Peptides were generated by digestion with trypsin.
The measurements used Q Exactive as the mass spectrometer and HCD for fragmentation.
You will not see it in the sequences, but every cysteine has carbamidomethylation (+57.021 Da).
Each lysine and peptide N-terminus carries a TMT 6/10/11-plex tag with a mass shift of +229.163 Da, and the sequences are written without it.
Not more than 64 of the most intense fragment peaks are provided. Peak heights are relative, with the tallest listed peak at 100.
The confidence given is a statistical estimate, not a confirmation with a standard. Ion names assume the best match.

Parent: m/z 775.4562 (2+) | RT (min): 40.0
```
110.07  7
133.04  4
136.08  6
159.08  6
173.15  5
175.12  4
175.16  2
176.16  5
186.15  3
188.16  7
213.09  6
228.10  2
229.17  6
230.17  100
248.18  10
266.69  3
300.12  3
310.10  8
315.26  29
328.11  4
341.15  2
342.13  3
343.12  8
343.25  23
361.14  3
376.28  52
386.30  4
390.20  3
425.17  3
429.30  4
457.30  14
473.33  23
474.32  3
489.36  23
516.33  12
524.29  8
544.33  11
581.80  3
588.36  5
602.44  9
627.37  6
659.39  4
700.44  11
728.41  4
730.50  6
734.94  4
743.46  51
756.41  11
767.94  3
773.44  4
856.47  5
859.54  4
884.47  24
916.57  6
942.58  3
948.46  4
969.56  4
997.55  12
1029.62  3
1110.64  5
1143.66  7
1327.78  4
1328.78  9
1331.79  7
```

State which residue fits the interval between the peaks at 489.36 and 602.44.
The interval measures 113.08 and matches leucine or isoleucine (L/I), residue mass 113.08.

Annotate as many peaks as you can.
376.28 = y1 +K; 489.36 = y2 +I; 602.44 = y3 +I; 730.50 = y4 +Q; 859.54 = y5 +E; 343.25 = b1 +I; 457.30 = b2 +N; 544.33 = b3 +S; 948.46 = b6 +M(+15.99)EQ; 942.58 = y6-CH4SO; 1029.62 = y7-CH4SO; 1143.66 = y8-CH4SO; 627.37 = b4-CH4SO; 756.41 = b5-CH4SO; 884.47 = b6-CH4SO; 997.55 = b7-CH4SO; 1110.64 = b8-CH4SO; 315.26 = a1; 429.30 = a2; 516.33 = a3; 743.46 = parent-CH4SO^2+; 230.17 = whole tag

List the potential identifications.
INSM(+15.99)EQIIK (confident, 99%)